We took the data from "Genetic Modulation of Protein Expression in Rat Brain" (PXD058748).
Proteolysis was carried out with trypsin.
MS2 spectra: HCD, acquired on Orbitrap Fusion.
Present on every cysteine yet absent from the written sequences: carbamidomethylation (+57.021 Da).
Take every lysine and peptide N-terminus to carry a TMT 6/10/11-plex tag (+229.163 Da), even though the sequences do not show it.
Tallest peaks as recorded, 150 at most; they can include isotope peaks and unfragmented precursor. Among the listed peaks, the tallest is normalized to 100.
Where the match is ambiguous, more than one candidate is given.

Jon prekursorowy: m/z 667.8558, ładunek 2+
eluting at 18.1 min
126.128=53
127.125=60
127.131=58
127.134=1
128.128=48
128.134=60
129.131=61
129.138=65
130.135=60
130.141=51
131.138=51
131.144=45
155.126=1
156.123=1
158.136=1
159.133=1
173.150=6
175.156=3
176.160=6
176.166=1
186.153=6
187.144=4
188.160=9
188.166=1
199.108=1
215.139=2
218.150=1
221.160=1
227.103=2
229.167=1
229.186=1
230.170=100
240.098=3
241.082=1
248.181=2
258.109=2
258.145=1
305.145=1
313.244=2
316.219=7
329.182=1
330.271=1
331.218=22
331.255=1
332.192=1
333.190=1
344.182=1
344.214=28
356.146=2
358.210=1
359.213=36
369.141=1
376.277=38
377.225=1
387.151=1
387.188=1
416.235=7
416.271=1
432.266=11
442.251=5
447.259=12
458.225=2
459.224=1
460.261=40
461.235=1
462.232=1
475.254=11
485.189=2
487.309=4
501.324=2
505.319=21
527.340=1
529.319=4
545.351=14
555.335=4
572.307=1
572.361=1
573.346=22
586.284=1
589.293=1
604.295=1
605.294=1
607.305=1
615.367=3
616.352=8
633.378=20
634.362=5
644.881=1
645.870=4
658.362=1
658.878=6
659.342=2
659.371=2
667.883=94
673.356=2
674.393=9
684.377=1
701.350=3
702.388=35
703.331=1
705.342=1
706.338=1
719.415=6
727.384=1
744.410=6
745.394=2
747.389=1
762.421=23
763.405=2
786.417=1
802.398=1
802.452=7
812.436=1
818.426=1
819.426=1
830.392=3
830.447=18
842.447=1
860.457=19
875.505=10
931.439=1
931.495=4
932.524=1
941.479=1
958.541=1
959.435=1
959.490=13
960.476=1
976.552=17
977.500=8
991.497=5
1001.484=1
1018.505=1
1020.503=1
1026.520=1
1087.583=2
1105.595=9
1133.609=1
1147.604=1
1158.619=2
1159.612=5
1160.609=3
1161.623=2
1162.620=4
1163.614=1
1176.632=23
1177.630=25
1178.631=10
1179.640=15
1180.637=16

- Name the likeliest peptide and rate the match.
  NMPEEEK (prob. 99%)

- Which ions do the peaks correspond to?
  230.170 -> intact tag | 129.138 -> reporter | 129.131 -> reporter | 130.135 -> reporter | 127.125 -> reporter | 128.134 -> reporter | 127.131 -> reporter | 126.128 -> reporter | 131.138 -> reporter | 130.141 -> reporter | 128.128 -> reporter | 131.144 -> reporter | 376.277 -> y1 | 344.214 -> b1 | 505.319 -> y2 | 860.457 -> y5 | 447.259 -> a2 | 475.254 -> b2 | 616.352 -> y3-H2O | 316.219 -> a1 | 634.362 -> y3 | 991.497 -> y6 | 487.309 -> y2-H2O | 701.350 -> b4 | 830.392 -> b5 | 745.394 -> y4-H2O | 763.405 -> y4 | 356.146 -> internal PEE | 485.189 -> internal PEEE | 458.225 -> b2-NH3 | 673.356 -> a4 | 659.342 -> precursor-NH3++ | 802.398 -> a5 | 959.435 -> b6 | 931.439 -> a6 | 127.134 -> reporter | 842.447 -> y5-H2O | 572.307 -> b3
Probable co-eluting peptide: ETIEQEK (2+, m/z 667.88): 460.261 -> b2 | 573.346 -> b3 | 633.378 -> y3 | 702.388 -> b4 | 762.421 -> y4 | 830.447 -> b5 | 875.505 -> y5 | 959.490 -> b6 | 976.552 -> y6